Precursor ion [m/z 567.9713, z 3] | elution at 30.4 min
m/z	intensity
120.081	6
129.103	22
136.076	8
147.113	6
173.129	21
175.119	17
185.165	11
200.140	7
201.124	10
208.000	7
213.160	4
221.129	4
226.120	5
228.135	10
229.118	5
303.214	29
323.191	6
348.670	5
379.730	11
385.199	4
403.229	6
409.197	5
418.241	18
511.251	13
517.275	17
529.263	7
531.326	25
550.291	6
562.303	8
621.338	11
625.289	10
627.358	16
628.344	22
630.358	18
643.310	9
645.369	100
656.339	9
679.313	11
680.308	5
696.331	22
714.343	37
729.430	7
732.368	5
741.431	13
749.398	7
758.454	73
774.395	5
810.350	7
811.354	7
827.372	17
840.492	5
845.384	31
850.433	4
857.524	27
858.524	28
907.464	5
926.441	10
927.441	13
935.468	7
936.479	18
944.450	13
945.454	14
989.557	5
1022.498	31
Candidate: EGDKVNAMVINIDRK
Assignment confidence: almost certain, 99%
PTMs: none
Calculated monoisotopic mass: 1700.8880 Da
Intensity explained: 67%
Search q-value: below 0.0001
Order not shown by the fragments: E1-V5
Fragment matches: {"y1-H2O": 129.103, "y1": 147.113, "internal-VI-CO": 185.165, "internal-IN-CO": 200.140, "internal-VI": 213.160, "internal-IN": 228.135, "y2": 303.214, "y5++": 323.191, "b7-H2O++": 348.670, "y6++": 379.730, "y3": 418.241, "b5-H2O": 511.251, "b5": 529.263, "y4": 531.326, "b6-H2O": 625.289, "y5-H2O": 627.358, "y5-NH3": 628.344, "b6": 643.310, "y5": 645.369, "b7-H2O": 696.331, "b7": 714.343, "y6-NH3": 741.431, "y6": 758.454, "b8-H2O": 827.372, "y7-NH3": 840.492, "b8": 845.384, "y7": 857.524, "y7 isotope": 858.524, "b9-H2O": 926.441, "b9": 944.450, "b9 isotope": 945.454}
Further peaks fit a co-eluting peptide: IDGTQAEFVR (2+, m/z 568.29): y1 175.119, b2 229.118, y5 621.338, y6 749.398, y8 907.464, y9 1022.498

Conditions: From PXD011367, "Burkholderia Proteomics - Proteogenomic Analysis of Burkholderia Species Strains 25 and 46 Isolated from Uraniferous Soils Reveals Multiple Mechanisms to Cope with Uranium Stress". Sample source (organism): Burkholderia sp. H5.7(2011). The sample: strain: SRS-46; genome: SAMN08567954; material: cells; treatment: untreated (no uranium); dose: 0 µM uranium; time: 1 day; medium: 4 M medium with 0.04% yeast extract. The peptides come from proteins digested with trypsin. The instrument used was Q Exactive.